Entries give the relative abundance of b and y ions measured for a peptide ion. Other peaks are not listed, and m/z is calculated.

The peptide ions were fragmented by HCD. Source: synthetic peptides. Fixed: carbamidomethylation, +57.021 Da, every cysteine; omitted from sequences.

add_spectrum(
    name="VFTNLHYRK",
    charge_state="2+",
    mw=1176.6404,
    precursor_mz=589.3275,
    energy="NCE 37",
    data={147.1128: (4, "y1"), 247.1441: (42, "b2"), 302.1717: (11, "y4 2+"), 303.2139: (15, "y2"), 348.1918: (7, "b3"), 358.7137: (6, "y5 2+"), 415.7352: (13, "y6 2+"), 462.2347: (3, "b4"), 466.2773: (59, "y3"), 516.2747: (3, "b8 2+"), 539.7933: (25, "y8 2+"), 575.3188: (2, "b5"), 603.3362: (76, "y4"), 712.3777: (2, "b6"), 716.4202: (34, "y5"), 830.4631: (45, "y6"), 931.5108: (100, "y7"), 1078.5792: (20, "y8")}
)

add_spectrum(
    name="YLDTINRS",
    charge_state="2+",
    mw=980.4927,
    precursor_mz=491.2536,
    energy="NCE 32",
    data={277.1547: (9, "b2"), 376.1939: (9, "y3"), 392.1816: (3, "b3"), 489.2780: (10, "y4"), 590.3256: (33, "y5"), 705.3526: (100, "y6"), 818.4366: (21, "y7")}
)

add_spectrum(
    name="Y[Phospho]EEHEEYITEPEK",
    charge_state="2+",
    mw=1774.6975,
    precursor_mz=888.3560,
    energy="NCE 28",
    data={147.1128: (12, "y1"), 276.1554: (8, "y2"), 373.2082: (100, "y3"), 502.2508: (7, "y4"), 603.2985: (15, "y5"), 637.7986: (13, "y10 2+"), 639.1810: (14, "b4"), 702.3199: (13, "y11 2+"), 768.2236: (9, "b5"), 897.2662: (11, "b6"), 1008.4884: (13, "y8"), 1060.3296: (26, "b7"), 1137.5310: (14, "y9"), 1173.4136: (36, "b8"), 1403.5039: (33, "b10")}
)

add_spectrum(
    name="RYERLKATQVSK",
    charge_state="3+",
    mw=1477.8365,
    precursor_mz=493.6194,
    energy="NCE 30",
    data={147.1128: (44, "y1"), 234.1448: (61, "y2"), 303.1613: (10, "b4 2+"), 333.2133: (7, "y3"), 423.7509: (3, "b6 2+"), 449.2143: (4, "b3"), 459.2694: (2, "b7 2+"), 509.7932: (7, "b8 2+"), 515.8220: (4, "y9 2+"), 573.8226: (83, "b9 2+"), 623.3568: (100, "b10 2+"), 661.8750: (5, "y11 2+"), 666.8727: (77, "b11 2+")}
)

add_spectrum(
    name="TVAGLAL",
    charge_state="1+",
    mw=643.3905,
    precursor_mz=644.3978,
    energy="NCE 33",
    data={201.1234: (100, "b2"), 203.1390: (52, "y2"), 272.1605: (28, "b3"), 316.2231: (12, "y3"), 329.1819: (100, "b4"), 373.2445: (9, "y4"), 442.2660: (33, "b5"), 444.2816: (15, "y5"), 513.3031: (12, "b6")}
)

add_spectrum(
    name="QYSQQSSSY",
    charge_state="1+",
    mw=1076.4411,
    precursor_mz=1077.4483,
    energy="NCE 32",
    data={269.1132: (9, "y2"), 292.1292: (100, "b2"), 379.1612: (66, "b3"), 443.1772: (6, "y4"), 507.2198: (48, "b4"), 571.2358: (16, "y5"), 635.2784: (22, "b5"), 699.2944: (7, "y6"), 722.3104: (11, "b6")}
)

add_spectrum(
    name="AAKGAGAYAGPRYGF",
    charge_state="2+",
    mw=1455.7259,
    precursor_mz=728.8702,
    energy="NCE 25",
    data={143.0815: (3, "b2"), 271.1765: (12, "b3"), 328.1979: (17, "b4"), 386.1711: (1, "y3"), 399.2350: (34, "b5"), 456.2565: (9, "b6"), 527.2936: (16, "b7"), 536.2883: (5, "b12 2+"), 617.8200: (8, "b13 2+"), 639.3250: (10, "y5"), 646.3307: (8, "b14 2+"), 657.8331: (100, "y13 2+"), 690.3569: (12, "b8"), 693.3517: (16, "y14 2+"), 696.3464: (28, "y6"), 761.3940: (13, "b9"), 767.3835: (22, "y7"), 818.4155: (5, "b10"), 930.4468: (20, "y8"), 1001.4839: (7, "y9"), 1058.5054: (29, "y10"), 1129.5425: (11, "y11"), 1186.5640: (43, "y12"), 1314.6589: (2, "y13")}
)

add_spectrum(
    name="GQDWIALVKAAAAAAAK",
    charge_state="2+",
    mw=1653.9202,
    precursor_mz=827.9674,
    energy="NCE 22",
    data={147.1128: (17, "y1"), 186.0873: (8, "b2"), 218.1499: (25, "y2"), 289.1870: (21, "y3"), 301.1143: (17, "b3"), 360.2242: (12, "y4"), 431.2613: (17, "y5"), 487.1936: (38, "b4"), 502.2984: (21, "y6"), 528.3322: (12, "y12 2+"), 573.3355: (25, "y7"), 584.8743: (17, "y13 2+"), 600.2776: (50, "b5"), 644.3726: (58, "y8"), 648.3589: (8, "b13 2+"), 671.3148: (33, "b6"), 677.9139: (83, "y14 2+"), 683.8775: (12, "b14 2+"), 719.3961: (25, "b15 2+"), 735.4274: (42, "y15 2+"), 754.9146: (21, "b16 2+"), 772.4676: (92, "y9"), 784.3988: (33, "b7"), 871.5359: (67, "y10"), 883.4672: (58, "b8"), 984.6201: (54, "y11"), 1011.5622: (8, "b9"), 1055.6571: (100, "y12"), 1153.6365: (12, "b11"), 1224.6736: (8, "b12"), 1295.7107: (8, "b13"), 1366.7478: (8, "b14"), 1508.8220: (12, "b16")}
)

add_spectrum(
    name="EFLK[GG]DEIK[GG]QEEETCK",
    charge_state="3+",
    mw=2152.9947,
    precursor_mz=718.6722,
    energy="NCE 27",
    data={147.1128: (13, "y1"), 277.1183: (40, "b2"), 307.1435: (27, "y2"), 390.2024: (5, "b3"), 408.1911: (32, "y3"), 462.1924: (6, "y7 2+"), 537.2337: (28, "y4"), 583.2614: (100, "y8 2+"), 616.3195: (5, "b8 2+"), 632.3402: (5, "b4"), 639.8033: (27, "y9 2+"), 666.2763: (56, "y5"), 680.3488: (2, "b9 2+"), 704.3246: (6, "y10 2+"), 744.8701: (2, "b10 2+"), 747.3672: (5, "b5"), 761.8381: (40, "y11 2+"), 795.3189: (83, "y6"), 873.9127: (14, "b12 2+"), 876.4098: (7, "b6"), 882.9070: (87, "y12 2+"), 923.3775: (87, "y7"), 939.4491: (68, "y13 2+"), 989.4938: (13, "b7"), 1012.9833: (3, "y14 2+"), 1165.5154: (26, "y8"), 1231.6317: (3, "b8"), 1278.5995: (5, "y9"), 1407.6421: (4, "y10"), 1522.6689: (6, "y11")}
)

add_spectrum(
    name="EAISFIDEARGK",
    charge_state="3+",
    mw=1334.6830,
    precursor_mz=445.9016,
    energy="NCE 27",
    data={201.0870: (5, "b2"), 280.6612: (2, "y5 2+"), 338.1747: (6, "y6 2+"), 360.2354: (1, "y3"), 394.7167: (28, "y7 2+"), 431.2725: (5, "y4"), 468.2509: (29, "y8 2+"), 511.7669: (100, "y9 2+"), 560.3151: (10, "y5"), 568.3090: (18, "y10 2+"), 603.8275: (3, "y11 2+"), 675.3420: (40, "y6"), 788.4261: (21, "y7"), 935.4945: (3, "y8"), 1022.5266: (3, "y9")}
)

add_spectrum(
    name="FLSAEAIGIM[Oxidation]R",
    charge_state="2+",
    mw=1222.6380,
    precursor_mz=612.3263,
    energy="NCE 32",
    data={175.1190: (7, "y1"), 261.1598: (46, "b2"), 303.1756: (2, "y5 2+"), 322.1544: (6, "y2"), 348.1918: (13, "b3"), 419.2289: (2, "b4"), 435.2384: (4, "y3"), 492.2599: (47, "y4"), 548.2715: (2, "b5"), 605.3439: (29, "y5"), 619.3086: (4, "b6"), 676.3810: (39, "y6"), 805.4236: (31, "y7"), 876.4608: (24, "y8"), 963.4928: (100, "y9"), 1076.5769: (5, "y10")}
)

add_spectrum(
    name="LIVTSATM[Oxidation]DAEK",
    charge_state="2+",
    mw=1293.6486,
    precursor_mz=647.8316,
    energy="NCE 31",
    data={147.1128: (3, "y1"), 227.1754: (100, "b2"), 276.1554: (2, "y2"), 326.2438: (11, "b3"), 347.1925: (7, "y3"), 427.2915: (4, "b4"), 434.6895: (1, "y8 2+"), 462.2195: (7, "y4"), 485.2133: (4, "y9 2+"), 534.7475: (1, "y10 2+"), 609.2549: (6, "y5"), 710.3026: (19, "y6"), 781.3397: (21, "y7"), 868.3717: (51, "y8"), 969.4194: (71, "y9"), 1068.4878: (68, "y10"), 1181.5718: (3, "y11")}
)

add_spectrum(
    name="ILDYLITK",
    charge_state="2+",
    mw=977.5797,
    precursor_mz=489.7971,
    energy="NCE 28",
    data={147.1128: (5, "y1"), 227.1754: (21, "b2"), 248.1605: (18, "y2"), 342.2024: (5, "b3"), 361.2445: (12, "y3"), 433.2551: (1, "y7 2+"), 474.3286: (5, "y4"), 505.2657: (13, "b4"), 618.3497: (3, "b5"), 637.3920: (16, "y5"), 752.4189: (100, "y6"), 865.5029: (51, "y7")}
)

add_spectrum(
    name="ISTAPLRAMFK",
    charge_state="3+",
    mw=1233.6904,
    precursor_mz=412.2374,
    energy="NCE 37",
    data={147.1128: (34, "y1"), 201.1234: (9, "b2"), 294.1812: (19, "y2"), 425.2217: (3, "y3"), 431.7520: (45, "y7 2+"), 467.2706: (11, "y8 2+"), 496.2588: (4, "y4"), 517.7944: (2, "y9 2+"), 561.3104: (2, "y10 2+"), 652.3599: (9, "y5"), 765.4440: (17, "y6"), 862.4968: (100, "y7"), 933.5339: (30, "y8"), 1034.5815: (2, "y9")}
)